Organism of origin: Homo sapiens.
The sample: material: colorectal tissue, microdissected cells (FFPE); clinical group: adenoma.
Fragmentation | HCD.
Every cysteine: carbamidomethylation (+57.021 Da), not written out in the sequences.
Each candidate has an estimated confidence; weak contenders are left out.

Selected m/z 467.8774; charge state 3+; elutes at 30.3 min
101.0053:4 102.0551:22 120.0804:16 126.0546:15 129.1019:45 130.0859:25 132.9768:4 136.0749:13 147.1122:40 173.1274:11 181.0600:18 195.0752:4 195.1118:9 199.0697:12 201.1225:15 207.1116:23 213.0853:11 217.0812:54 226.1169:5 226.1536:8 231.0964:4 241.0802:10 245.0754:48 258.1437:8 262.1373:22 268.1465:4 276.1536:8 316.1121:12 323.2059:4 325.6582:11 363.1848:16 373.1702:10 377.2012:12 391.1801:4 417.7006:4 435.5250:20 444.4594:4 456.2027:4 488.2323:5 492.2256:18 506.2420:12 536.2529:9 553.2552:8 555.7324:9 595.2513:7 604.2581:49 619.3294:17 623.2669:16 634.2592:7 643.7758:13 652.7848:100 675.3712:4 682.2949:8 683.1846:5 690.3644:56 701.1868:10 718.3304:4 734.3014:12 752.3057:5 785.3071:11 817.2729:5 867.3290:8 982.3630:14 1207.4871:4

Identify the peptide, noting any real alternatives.
PPPKDDEMETDK
Reliability: near certain, 99%

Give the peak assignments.
m/z 102.06: immonium E
m/z 129.10: y1-H2O
m/z 130.09: y1-NH3
m/z 147.11: y1
m/z 195.11: b2
m/z 262.14: y2
m/z 268.15: b5(2+)
m/z 323.21: internal PPK
m/z 325.66: b6(2+)
m/z 363.18: y3
m/z 435.53: y11(3+)
m/z 456.20: internal PKDD
m/z 492.23: y4
m/z 553.26: internal PPKDD
m/z 555.73: y9(2+)
m/z 595.25: y10-H2O(2+)
m/z 604.26: y10(2+)
m/z 623.27: y5
m/z 643.78: y11-H2O(2+)
m/z 652.78: y11(2+)
m/z 734.30: y6-H2O
m/z 752.31: y6
m/z 867.33: y7
m/z 982.36: y8